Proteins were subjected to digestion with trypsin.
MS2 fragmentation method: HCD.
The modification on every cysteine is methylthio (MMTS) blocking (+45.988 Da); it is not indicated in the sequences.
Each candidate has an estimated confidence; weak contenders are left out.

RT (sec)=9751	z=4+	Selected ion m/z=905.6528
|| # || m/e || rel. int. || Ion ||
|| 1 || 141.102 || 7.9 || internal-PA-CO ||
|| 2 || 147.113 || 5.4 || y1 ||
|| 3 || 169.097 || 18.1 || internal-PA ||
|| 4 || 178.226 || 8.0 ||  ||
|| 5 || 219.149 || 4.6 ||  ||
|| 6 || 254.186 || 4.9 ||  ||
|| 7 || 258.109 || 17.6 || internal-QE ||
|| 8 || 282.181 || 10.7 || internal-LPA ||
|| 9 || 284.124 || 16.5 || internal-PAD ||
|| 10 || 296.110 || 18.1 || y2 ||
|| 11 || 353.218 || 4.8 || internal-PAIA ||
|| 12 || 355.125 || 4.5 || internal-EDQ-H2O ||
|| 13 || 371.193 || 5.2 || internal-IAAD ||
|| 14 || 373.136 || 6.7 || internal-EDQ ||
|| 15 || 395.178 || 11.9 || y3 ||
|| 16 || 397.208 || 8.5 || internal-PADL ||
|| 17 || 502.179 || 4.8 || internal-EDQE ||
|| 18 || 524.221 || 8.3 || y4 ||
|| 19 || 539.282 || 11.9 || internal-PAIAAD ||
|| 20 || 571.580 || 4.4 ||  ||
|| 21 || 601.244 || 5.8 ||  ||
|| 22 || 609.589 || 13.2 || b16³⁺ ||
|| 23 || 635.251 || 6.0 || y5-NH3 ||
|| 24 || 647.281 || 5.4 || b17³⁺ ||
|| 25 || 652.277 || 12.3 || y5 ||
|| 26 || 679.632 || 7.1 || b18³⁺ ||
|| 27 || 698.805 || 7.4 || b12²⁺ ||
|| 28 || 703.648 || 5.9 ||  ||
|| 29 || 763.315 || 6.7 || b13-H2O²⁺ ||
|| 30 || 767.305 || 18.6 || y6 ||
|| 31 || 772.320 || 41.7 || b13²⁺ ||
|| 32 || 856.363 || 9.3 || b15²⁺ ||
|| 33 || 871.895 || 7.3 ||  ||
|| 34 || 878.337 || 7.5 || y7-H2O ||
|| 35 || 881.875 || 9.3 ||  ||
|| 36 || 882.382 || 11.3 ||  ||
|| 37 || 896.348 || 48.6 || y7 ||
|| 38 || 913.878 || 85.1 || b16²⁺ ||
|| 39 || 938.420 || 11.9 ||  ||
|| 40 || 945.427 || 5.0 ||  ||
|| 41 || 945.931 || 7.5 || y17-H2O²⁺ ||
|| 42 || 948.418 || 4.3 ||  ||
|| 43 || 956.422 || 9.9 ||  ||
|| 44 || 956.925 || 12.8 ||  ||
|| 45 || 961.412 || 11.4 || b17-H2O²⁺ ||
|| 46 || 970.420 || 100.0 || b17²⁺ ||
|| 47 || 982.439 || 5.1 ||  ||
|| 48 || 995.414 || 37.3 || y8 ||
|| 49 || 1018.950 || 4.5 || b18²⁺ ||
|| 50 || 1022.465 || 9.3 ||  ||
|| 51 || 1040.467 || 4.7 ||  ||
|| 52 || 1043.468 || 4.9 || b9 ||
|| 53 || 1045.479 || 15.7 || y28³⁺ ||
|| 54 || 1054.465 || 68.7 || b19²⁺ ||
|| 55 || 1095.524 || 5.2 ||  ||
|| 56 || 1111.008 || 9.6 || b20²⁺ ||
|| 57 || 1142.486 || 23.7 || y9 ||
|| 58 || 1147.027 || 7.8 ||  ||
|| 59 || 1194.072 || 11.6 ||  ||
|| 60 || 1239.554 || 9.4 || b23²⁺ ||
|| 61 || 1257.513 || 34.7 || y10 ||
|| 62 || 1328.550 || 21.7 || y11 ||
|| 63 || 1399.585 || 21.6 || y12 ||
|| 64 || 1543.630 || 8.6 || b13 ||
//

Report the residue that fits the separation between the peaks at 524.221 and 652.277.
A difference of 128.056 is observed; it matches glutamine (Q), residue mass 128.059.

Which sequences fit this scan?
KAHCLSEVEHDTM(ox)PADLPAIAADFVEDQEVCK (99%)

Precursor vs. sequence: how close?
A theoretical m/z of 905.6525 puts the error at +0.3 ppm.

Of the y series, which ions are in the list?
y1, y2, y3, y4, y5, y6, y7, y8, y9, y10, y11, y12 and y28.